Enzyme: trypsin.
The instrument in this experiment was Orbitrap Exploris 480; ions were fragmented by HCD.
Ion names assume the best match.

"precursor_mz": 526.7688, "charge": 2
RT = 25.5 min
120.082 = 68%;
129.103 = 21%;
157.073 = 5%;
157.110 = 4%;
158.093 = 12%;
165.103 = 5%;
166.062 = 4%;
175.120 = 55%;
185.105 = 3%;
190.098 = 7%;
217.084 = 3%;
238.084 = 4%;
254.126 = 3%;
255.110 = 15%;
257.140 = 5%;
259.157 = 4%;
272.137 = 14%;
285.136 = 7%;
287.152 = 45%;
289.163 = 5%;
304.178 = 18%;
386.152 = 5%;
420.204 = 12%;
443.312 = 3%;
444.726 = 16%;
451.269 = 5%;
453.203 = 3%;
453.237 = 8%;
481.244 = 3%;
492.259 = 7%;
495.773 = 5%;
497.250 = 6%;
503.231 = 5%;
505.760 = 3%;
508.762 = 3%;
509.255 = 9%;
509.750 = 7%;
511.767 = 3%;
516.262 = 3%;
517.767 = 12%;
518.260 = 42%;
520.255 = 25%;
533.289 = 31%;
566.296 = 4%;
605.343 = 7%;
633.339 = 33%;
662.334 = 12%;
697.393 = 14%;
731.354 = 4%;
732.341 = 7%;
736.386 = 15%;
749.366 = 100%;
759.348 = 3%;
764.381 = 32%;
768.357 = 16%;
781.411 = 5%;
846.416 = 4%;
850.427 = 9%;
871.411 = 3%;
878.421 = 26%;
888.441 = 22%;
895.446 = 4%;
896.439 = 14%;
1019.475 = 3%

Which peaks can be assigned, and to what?
175.12 = y1, 289.16 = y2, 420.20 = y3, 533.29 = y4, 662.33 = y5, 749.37 = y6, 453.24 = y7(2+), 304.18 = b2, 520.26 = b4, 633.34 = b5, 764.38 = b6, 878.42 = b7, 157.11 = y1-H2O, 158.09 = y1-NH3, 272.14 = y2-NH3, 516.26 = y4-NH3, 731.35 = y6-H2O, 732.34 = y6-NH3, 888.44 = y7-NH3, 444.73 = y7-NH3(2+), 287.15 = b2-NH3, 503.23 = b4-NH3, 492.26 = a4, 605.34 = a5, 736.39 = a6, 850.43 = a7, 517.77 = prec-H2O(2+), 518.26 = prec-NH3(2+), 217.08 = internal SE, 120.08 = immonium F

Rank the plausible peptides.
FRSELMNR
Probability: 0.99